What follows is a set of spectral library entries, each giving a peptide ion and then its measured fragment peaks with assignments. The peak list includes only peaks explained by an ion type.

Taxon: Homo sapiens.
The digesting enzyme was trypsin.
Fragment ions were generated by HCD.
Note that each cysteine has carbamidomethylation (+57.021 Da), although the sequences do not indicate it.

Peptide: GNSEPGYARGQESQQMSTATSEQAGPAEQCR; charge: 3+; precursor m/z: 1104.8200
172.0720 4 b2
175.1190 6 y1
199.0717 7 int. SE-H2O
217.0817 4 int. SE
241.0936 5 b3-H2O
258.1083 4 int. QE
259.1039 5 b3
335.1512 10 y2
370.1364 18 b4-H2O
388.1469 5 b4
463.2093 16 y3
592.2507 13 y4
760.3438 47 y6
786.3354 4 b15-H2O 2+
795.3497 13 b15 2+
795.8505 15 b15 2+ isotope
817.3628 100 y7
852.3610 6 b16-NH3 2+
860.8696 14 b16 2+
888.4017 53 y8
895.3790 4 b17-H2O 2+
904.3912 5 b17 2+
981.4232 6 b19-H2O 2+
990.4286 7 b19 2+
1016.4584 29 y9
1032.4462 4 b20-NH3 2+
1099.1486 6 parent-NH3 3+
1145.4984 20 y10
1232.5347 34 y11
1239.5320 6 b24-H2O 2+
1240.0181 7 b24-NH3 2+
1240.5295 11 b24-NH3 2+ isotope
1246.5396 5 b12
1333.5851 37 b13
1404.6150 15 y13
1414.6162 5 y26 2+
1463.1460 30 y27 2+
1592.6876 18 y15
Confidence: strong, 90%